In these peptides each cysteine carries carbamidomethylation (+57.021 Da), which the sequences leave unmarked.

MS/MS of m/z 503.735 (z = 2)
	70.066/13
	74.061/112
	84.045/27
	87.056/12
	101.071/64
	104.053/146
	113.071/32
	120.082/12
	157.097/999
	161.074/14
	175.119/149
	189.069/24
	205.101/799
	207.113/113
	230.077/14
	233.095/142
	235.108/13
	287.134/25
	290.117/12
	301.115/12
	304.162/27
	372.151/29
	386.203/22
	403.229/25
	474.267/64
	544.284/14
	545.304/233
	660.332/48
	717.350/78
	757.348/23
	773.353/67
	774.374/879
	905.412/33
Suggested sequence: TMGGDAAVER (0.99)
Mods: none | Elemental formula: C39H67N13O16S | Matched intensity: 68% | Cleavages seen: 9 of 9 | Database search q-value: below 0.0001 | Residues the ladder does not order: none
Interpreted peaks: {"a1": 74.061, "Imm-E-H2O": 84.045, "Imm-M": 104.053, "int MG-CO": 161.074, "y1": 175.119, "int MG": 189.069, "a2": 205.101, "int GGD": 230.077, "b2": 233.095, "y2-NH3": 287.134, "b3": 290.117, "int GGDA": 301.115, "y2": 304.162, "y3-NH3": 386.203, "y3": 403.229, "y4": 474.267, "y5": 545.304, "y6": 660.332, "y7": 717.350, "y8-NH3": 757.348, "y8": 774.374, "y9": 905.412}

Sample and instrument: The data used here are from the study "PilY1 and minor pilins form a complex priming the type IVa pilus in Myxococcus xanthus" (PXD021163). The biological source of the sample is Myxococcus xanthus DK 1622. Conditions of this sample: strain: DK1622 derivative. Digestion enzyme: trypsin. Mass spectrometer used: Q Exactive.